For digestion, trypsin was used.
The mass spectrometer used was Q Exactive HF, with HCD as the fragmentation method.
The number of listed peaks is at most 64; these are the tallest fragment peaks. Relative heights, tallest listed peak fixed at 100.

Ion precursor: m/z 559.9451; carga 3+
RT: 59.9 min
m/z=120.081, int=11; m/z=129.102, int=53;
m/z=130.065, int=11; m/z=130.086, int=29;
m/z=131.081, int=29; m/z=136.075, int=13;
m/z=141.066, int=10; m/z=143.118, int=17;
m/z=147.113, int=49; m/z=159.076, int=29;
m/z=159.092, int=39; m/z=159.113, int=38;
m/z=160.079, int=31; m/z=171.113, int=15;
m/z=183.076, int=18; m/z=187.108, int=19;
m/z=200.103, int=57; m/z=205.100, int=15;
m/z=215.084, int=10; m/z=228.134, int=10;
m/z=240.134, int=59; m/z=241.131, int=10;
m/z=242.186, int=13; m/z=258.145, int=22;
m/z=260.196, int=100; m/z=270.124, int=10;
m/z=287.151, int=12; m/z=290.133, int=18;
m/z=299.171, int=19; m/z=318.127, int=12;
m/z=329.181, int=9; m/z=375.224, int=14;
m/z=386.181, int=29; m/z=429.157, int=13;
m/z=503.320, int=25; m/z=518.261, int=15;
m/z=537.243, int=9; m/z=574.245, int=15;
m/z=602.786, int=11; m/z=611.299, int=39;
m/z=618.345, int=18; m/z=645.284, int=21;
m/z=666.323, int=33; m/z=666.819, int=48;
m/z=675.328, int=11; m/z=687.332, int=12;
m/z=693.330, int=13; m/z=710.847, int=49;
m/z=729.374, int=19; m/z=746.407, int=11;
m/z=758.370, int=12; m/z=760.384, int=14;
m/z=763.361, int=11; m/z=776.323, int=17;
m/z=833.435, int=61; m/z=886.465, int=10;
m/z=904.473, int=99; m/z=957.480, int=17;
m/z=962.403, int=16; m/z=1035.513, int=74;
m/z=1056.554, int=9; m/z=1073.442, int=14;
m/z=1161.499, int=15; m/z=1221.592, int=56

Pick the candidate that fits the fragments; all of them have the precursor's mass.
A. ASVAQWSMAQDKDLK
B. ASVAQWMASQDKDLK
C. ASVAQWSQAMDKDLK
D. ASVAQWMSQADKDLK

Final answer: B, ASVAQWMASQDKDLK. A count of matched b and y ions gives 16 for A, 18 for B, 15 for C and 16 for D.

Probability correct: 99%
Peaks accounted for: 260.196 -> y2; 904.473 -> y8; 1035.513 -> y9; 833.435 -> y7; 240.134 -> b3-H2O; 200.103 -> int AQ; 1221.592 -> y10; 129.102 -> y1-H2O; 147.113 -> y1; 710.847 -> y12 2+; 666.819 -> y11-NH3 2+; 159.092 -> imm. W; 611.299 -> y10 2+; 159.113 -> int SV-CO; 666.323 -> y11-H2O 2+; 386.181 -> int AQW; 130.086 -> y1-NH3; 131.081 -> a2; 159.076 -> b2; 503.320 -> y4; 258.145 -> b3; 299.171 -> int VAQ; 729.374 -> y6-NH3; 187.108 -> int SV; 290.133 -> int WM-CO; 618.345 -> y5; 143.118 -> int VA-CO; 518.261 -> y9 2+; 171.113 -> int VA; 760.384 -> y13 2+; 375.224 -> y3; 242.186 -> y2-H2O; 318.127 -> int WM; 602.786 -> y10-NH3 2+; 746.407 -> y6; 675.328 -> y11 2+; 141.066 -> b2-H2O; 886.465 -> y8-H2O; 329.181 -> b4